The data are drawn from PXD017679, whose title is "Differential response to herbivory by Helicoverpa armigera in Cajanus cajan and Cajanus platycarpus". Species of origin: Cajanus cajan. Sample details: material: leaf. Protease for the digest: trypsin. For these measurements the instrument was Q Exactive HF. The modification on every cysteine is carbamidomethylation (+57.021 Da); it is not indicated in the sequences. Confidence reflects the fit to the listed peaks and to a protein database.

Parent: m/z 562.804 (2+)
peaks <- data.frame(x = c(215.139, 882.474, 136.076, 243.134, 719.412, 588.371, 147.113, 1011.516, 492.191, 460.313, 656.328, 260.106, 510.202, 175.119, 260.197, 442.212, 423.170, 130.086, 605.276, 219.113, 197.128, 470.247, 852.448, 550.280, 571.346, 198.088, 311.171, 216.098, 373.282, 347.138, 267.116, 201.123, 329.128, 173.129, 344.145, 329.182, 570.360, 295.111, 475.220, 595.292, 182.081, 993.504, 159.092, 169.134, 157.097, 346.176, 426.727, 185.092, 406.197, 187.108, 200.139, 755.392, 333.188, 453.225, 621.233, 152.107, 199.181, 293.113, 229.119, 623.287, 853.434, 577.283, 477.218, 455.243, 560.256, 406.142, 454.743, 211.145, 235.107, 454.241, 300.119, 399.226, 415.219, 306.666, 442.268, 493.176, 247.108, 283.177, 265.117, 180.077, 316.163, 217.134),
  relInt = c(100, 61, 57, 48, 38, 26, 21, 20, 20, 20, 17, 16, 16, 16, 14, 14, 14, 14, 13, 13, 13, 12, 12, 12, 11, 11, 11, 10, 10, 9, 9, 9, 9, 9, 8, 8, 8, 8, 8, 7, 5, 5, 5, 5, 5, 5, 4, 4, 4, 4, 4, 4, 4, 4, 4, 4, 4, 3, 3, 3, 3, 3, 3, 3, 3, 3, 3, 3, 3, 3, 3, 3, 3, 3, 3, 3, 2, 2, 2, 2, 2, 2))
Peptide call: LEYMQSIIK - high
Mods: none; Formula: C51H85N11O15S; Monoisotopic mass: 1123.5947 Da; Explained intensity: 68%; From protein: Cytochrome P450 82A4 (KK1_033107, A0A151RRZ9); Position in protein: 362-370; Precursor neutral mass: 1123.593 Da; Order not fixed by the main ion series: none
Explained peaks: [(215.14, "a2"), (882.47, "y7"), (136.08, "immonium Y"), (243.13, "b2"), (719.41, "y6"), (588.37, "y5"), (147.11, "y1"), (1011.52, "y8"), (460.31, "y4"), (260.11, "int(MQ)"), (510.20, "int(YMQS)"), (260.20, "y2"), (423.17, "int(YMQ)"), (130.09, "y1-NH3"), (571.35, "y5-NH3"), (198.09, "int(QS-H2O)"), (311.17, "int(QSI-H2O)"), (216.10, "int(QS)"), (373.28, "y3"), (347.14, "int(MQS)"), (267.12, "int(YM-CO)"), (201.12, "int(SI)"), (329.13, "int(MQS-H2O)"), (173.13, "int(SI-CO)"), (329.18, "int(QSI)"), (570.36, "y5-H2O"), (295.11, "int(YM)"), (993.50, "y8-H2O"), (406.20, "b3"), (293.11, "int(EY)"), (442.27, "int(QSII)"), (265.12, "int(EY-CO)")]